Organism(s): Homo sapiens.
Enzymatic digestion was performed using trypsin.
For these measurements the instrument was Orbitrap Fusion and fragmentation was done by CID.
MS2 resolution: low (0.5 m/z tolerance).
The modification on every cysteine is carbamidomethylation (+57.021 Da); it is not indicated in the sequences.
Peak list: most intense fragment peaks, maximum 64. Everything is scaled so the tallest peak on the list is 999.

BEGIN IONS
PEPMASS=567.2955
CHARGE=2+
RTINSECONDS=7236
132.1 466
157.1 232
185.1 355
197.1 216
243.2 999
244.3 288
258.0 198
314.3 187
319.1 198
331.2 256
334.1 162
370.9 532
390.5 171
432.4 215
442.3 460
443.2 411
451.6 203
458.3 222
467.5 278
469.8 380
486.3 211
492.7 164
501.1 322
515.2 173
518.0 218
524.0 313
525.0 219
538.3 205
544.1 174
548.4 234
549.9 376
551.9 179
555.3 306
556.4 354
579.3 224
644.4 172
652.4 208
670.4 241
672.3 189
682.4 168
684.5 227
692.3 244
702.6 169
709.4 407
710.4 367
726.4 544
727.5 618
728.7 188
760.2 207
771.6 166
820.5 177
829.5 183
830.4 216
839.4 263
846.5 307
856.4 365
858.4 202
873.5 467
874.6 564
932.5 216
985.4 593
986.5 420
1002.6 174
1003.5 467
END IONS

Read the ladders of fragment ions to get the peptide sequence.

A precursor at m/z 567.2955 with charge 2+ means a neutral mass of 1132.576 Da.

Beginning at water plus a proton (19.018), read the y ions from the C-terminus:
y1 132.1: +113.1 = L/I
y? 579.3: +447.2 = an open gap
y? 692.3: +113.0 = L/I
y? 820.5: +128.2 = K/Q
Subtracting the last y ion from MH+: 313.1 = an open gap

Take a proton (1.007) as the start and read the b series from the N-terminus:
b2 185.1: +184.1 = maybe A + L/I, or P + S; order not shown
b3 314.3: +129.2 = E
b4 442.3: +128.0 = K/Q
b5 555.3: +113.0 = L/I
b7 726.4: +171.1 = maybe G + N; order not shown
b8 873.5: +147.1 = F
From the end of the b ladder to the whole peptide (MH+, less water): 242.1 = maybe E + L/I, or K/Q + N; order not shown

Given the precursor mass, the b ion at 873.5 and the y ion at 132.1 break bonds that are 129.0 apart: E

From these steps alone: (184.1 Da)E(K/Q)L(171.1 Da)FEL. L stands for leucine or isoleucine, which have the same mass.

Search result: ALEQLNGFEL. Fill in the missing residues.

- AL: calculated 184.121, observed 184.1
- NG: calculated 171.064, observed 171.1
Total: 1132.576 Da calculated, 1132.576 Da from the precursor.

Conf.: 0.99
Fragment matches: {"y1": 132.1, "a2": 157.1, "b2": 185.1, "b3": 314.3, "b4": 442.3, "b5-NH3": 538.3, "b5": 555.3, "y5": 579.3, "y6": 692.3, "b7-NH3": 709.4, "b7": 726.4, "y7": 820.5, "b8-NH3": 856.4, "b8": 873.5}